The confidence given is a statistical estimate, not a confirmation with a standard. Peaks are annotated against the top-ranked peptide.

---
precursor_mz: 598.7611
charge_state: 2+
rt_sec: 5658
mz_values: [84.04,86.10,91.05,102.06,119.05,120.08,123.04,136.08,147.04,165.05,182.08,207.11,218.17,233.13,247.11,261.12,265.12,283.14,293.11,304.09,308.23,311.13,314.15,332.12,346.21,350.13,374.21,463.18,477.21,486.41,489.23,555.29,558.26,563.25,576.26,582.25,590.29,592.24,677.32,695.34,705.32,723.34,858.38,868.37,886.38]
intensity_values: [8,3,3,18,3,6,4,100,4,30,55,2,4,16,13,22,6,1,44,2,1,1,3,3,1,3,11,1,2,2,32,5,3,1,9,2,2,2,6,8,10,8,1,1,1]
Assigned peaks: {"84.04": "Imm-E-18", "86.10": "Imm-L/I", "102.06": "Imm-E", "120.08": "Imm-F", "136.08": "Imm-Y", "182.08": "y1", "233.13": "a2", "261.12": "b2", "293.11": "y2-18", "346.21": "a3", "350.13": "int(DSF)", "374.21": "b3", "489.23": "b4", "558.26": "b5-18", "576.26": "b5", "695.34": "a6", "705.32": "b6-18", "723.34": "b6"}
Peptide: PYLDSFYEY (very high, 99%)
Formula: C59H73N9O18 | Theoretical neutral mass: 1195.5074 Da | Precursor error: +0.2 ppm | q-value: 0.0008 | Protein match: E3 ubiquitin-protein ligase RNF103 (RNF103, O00237) | Residues: 381-389 | Species: Homo sapiens | Measured neutral mass: 1195.508 Da | Stretches of unproven order: P1-Y2, Y7-E8

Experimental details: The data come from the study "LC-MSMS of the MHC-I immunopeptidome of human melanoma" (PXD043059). Sample from Homo sapiens. No protease step here; the peptides were measured undigested. These spectra were measured on orbitrap.